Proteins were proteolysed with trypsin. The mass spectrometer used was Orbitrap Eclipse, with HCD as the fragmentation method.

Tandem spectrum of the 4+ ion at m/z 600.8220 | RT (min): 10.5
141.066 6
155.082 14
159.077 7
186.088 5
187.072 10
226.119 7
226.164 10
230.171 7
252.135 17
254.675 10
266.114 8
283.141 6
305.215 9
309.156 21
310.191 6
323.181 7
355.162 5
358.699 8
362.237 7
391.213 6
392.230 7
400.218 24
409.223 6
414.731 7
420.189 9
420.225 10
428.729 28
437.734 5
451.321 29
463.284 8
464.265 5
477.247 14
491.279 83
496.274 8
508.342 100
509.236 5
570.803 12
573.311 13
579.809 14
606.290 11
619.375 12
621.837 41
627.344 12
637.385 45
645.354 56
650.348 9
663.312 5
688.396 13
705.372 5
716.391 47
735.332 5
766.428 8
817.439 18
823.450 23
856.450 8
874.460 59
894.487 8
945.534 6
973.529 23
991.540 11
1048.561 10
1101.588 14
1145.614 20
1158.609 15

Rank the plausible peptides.
[TMTpro]-GEPGATGVQGPPGPAGEEGK[TMTpro]
Conf.: 99%

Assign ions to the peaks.
451.321 = y1; 226.164 = y1 2+; 508.342 = y2; 254.675 = y2 2+; 637.385 = y3; 766.428 = y4; 823.450 = y5; 894.487 = y6; 991.540 = y7; 496.274 = y7 2+; 1048.561 = y8; 1145.614 = y9; 573.311 = y9 2+; 621.837 = y10 2+; 650.348 = y11 2+; 362.237 = b1; 491.279 = b2; 645.354 = b4; 716.391 = b5; 817.439 = b6; 874.460 = b7; 973.529 = b8; 1101.588 = b9; 1158.609 = b10; 619.375 = y3-H2O; 310.191 = y3-H2O 2+; 705.372 = y12-H2O 2+; 627.344 = b4-H2O; 856.450 = b7-H2O; 463.284 = a2; 688.396 = a5; 945.534 = a8; 141.066 = internal TG-H2O; 155.082 = internal PG; 159.077 = internal TG; 186.088 = internal QG; 187.072 = internal GE; 226.119 = internal PGA; 252.135 = internal GPP; 283.141 = internal QGP; 309.156 = internal GPPG; 355.162 = internal EPGA; 420.225 = internal PPGPA; 477.247 = internal PPGPAG; 509.236 = internal PGPAGE; 305.215 = whole tag

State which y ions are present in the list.
y1, y2, y3, y4, y5, y6, y7, y8, y9, y10 and y11.